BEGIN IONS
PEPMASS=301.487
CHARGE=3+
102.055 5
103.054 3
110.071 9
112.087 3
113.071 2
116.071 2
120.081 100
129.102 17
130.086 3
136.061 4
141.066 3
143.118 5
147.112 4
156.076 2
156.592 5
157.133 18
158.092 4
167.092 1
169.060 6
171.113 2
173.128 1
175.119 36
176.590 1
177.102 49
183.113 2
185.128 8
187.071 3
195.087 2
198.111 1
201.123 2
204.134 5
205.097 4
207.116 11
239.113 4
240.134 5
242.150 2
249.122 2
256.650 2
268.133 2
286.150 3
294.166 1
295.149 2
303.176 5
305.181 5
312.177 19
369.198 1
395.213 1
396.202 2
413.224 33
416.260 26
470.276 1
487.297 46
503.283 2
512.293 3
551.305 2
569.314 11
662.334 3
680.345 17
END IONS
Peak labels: {"175.119": "y1", "312.177": "y2", "156.592": "y2++", "413.224": "y3", "207.116": "y3++", "512.293": "y4", "256.650": "y4++", "569.314": "y5", "205.097": "b2", "158.092": "y1-NH3", "294.166": "y2-H2O", "295.149": "y2-NH3", "395.213": "y3-H2O", "396.202": "y3-NH3", "198.111": "y3-H2O++", "551.305": "y5-H2O", "680.345": "y6-H2O", "177.102": "a2", "169.060": "int. EG-H2O", "173.128": "int. VT-CO", "183.113": "int. VT-H2O", "187.071": "int. EG", "201.123": "int. VT", "239.113": "int. TH", "102.055": "E immonium", "110.071": "H immonium", "112.087": "R-NH3 immonium", "120.081": "F immonium"}
Best candidate: GFEGVTHR - 99%
Mods: none
Matched intensity: 65%
Source protein: Large ribosomal subunit protein uL3 (DASC09_044400, A0AAV5QS49)
Protein positions: 222-229
Neutral mass: 901.439 Da
Specificity: one end was not made by the enzyme

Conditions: The sample comes from Saccharomycopsis capsularis. Digestion of the proteins employed trypsin. Acquisition was done on Q Exactive. Note that fragments of known charge are reported as if singly charged.